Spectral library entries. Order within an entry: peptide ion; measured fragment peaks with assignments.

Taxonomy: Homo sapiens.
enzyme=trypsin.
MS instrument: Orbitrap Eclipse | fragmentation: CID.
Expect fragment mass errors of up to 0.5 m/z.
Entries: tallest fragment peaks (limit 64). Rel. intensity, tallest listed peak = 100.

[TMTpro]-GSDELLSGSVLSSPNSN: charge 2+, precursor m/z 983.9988
431.21 (37) (y4)
518.23 (51) (y5)
519.22 (8) (y5 isotope)
569.21 (6)
605.26 (43) (y6)
606.25 (8) (y6 isotope)
693.48 (6) (b4)
700.44 (8) (y7-H2O)
718.40 (73) (y7)
719.36 (13) (y7 isotope)
745.57 (6)
805.22 (8)
806.43 (11) (b5)
817.44 (15) (y8)
825.45 (8)
833.67 (6)
840.56 (6)
849.53 (6)
864.62 (18)
868.57 (6)
876.56 (6)
886.55 (7) (y9-H2O)
904.48 (6) (y9)
918.05 (41)
919.53 (46) (b6)
920.54 (9) (b6 isotope)
925.57 (7)
934.57 (6)
939.60 (6)
947.61 (6)
948.50 (15)
949.31 (9)
950.34 (7)
951.82 (24)
952.76 (23)
955.63 (8)
957.44 (39)
958.60 (6)
961.59 (26) (y10)
962.61 (11) (y10 isotope)
963.96 (6)
965.79 (37)
966.65 (19)
1006.55 (17) (b7)
1007.69 (6) (b7 isotope)
1048.51 (34) (y11)
1049.52 (9) (y11 isotope)
1150.62 (17) (b9)
1161.62 (13) (y12)
1231.69 (17) (b10-H2O)
1237.41 (6)
1248.74 (6)
1249.68 (89) (b10)
1250.71 (17) (b10 isotope)
1274.64 (6) (y13)
1362.76 (100) (b11)
1363.78 (22) (b11 isotope)
1387.83 (9)
1448.88 (7)
1449.81 (89) (b12)
1450.83 (19) (b12 isotope)
1518.83 (19) (y15 or b13-H2O)
1536.82 (66) (b13)
1537.83 (16) (b13 isotope)
Assignment confidence: 99%